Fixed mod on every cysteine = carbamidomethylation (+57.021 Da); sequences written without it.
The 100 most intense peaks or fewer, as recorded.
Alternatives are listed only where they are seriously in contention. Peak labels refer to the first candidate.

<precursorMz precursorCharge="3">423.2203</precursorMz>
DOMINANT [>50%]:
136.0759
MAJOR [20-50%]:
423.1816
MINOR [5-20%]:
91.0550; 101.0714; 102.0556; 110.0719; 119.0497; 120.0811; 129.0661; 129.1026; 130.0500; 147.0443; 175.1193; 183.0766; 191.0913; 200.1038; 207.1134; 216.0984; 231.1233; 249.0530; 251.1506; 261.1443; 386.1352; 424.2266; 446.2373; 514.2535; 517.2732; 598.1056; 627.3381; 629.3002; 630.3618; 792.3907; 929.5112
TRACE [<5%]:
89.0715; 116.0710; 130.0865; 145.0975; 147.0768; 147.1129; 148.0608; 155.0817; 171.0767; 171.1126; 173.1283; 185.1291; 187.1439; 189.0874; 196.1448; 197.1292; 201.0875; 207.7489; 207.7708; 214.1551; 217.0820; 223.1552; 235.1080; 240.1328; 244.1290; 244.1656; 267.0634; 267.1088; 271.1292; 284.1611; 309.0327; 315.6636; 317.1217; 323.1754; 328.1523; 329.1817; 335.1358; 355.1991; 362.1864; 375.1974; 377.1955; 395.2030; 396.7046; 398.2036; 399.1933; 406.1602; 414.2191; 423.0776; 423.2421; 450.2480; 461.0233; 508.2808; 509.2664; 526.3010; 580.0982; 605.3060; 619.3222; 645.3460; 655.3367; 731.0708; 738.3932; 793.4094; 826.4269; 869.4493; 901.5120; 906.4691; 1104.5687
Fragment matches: y1 (148.0608); y2 (261.1443); y3 (398.2036); y4 (526.3010); y5 (655.3367); y6 (792.3907); y6^2 (396.7046); y8^2 (517.2732); y9 (1104.5687); b2 (235.1080); y1-H2O (130.0500); y4-H2O (508.2808); y4-NH3 (509.2664); a2 (207.1134); internal HEK-H2O (377.1955); internal HEK (395.2030); internal AQIH (450.2480); immonium Q (101.0714); immonium E (102.0556); immonium H (110.0719); immonium Y (136.0759)
Best candidate: YAQIHEKHIE (99%)
Modified residues: none
Chemical formula: C57H86N16O17
Monoisotopic mass: 1266.6357 Da
Precursor mass error: +2.7 ppm
Matched intensity: 36%
Backbone bonds with an ion: 8 of 9
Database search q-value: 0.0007
Order taken from the database: Q3-I4

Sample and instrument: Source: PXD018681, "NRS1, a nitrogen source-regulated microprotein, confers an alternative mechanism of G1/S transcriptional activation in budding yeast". The sample derives from Saccharomyces cerevisiae. The sample: strain: S288C (BY4741); material: cells; extract: anti-MYC immunoprecipitate. Protein cleavage by trypsin. Source instrument: Q Exactive HF.